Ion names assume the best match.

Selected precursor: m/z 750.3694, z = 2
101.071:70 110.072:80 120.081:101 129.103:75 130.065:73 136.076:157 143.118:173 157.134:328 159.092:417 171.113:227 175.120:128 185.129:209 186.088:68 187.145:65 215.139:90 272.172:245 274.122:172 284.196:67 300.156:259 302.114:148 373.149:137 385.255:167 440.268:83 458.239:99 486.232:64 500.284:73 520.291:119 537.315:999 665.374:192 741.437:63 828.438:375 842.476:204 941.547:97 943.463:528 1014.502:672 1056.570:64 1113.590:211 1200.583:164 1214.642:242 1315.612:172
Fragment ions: 175.12 y1, 272.17 y2, 537.32 y5, 665.37 y6, 828.44 y7, 943.46 y8, 1014.50 y9, 1200.58 y10, 1315.61 y11, 185.13 b2, 300.16 b3, 486.23 b4, 520.29 y5-NH3, 157.13 a2, 458.24 a4, 274.12 int(DW-CO), 302.11 int(DW), 373.15 int(DWA), 101.07 Q immonium, 136.08 Y immonium, 159.09 W immonium
Best match: ALDWADYQPPAPR
Posterior probability: 99%
PTMs: none
Chemical formula: C69H98N18O20
Calculated monoisotopic mass: 1498.7205 Da
Precursor error: +2.5 ppm
Intensity explained: 72%
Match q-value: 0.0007
Specificity: one end was not made by the enzyme
Residues the ladder does not order: A1-L2, P9-A11

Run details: Cleaved with trypsin. The experiment used Q Exactive as its mass spectrometer.